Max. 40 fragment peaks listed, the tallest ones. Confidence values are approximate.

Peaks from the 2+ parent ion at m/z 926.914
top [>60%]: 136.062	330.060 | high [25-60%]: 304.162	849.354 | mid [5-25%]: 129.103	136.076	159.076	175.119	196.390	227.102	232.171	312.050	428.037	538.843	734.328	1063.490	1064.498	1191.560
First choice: SAESGMVQTLDLSDDER (90%)
Mods: none
Formula: C73H121N21O33S
Intensity explained: 39%
Bond coverage: 7 of 16
Precursor neutral mass: 1851.813 Da
Assignments: 159.076 (b2+) | 175.119 (y1+) | 304.162 (y2+) | 734.328 (y6+) | 849.354 (y7+) | 1063.490 (y9+) | 1064.498 (y9+ 13C) | 1191.560 (y10+)

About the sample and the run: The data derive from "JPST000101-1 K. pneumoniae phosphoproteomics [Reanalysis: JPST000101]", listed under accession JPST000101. Organism: Klebsiella pneumoniae. Experimental condition: extract: phosphopeptide enrichment. Peptides were generated by digestion with trypsin. The mass spectrometer used for acquisition was TripleTOF 5600.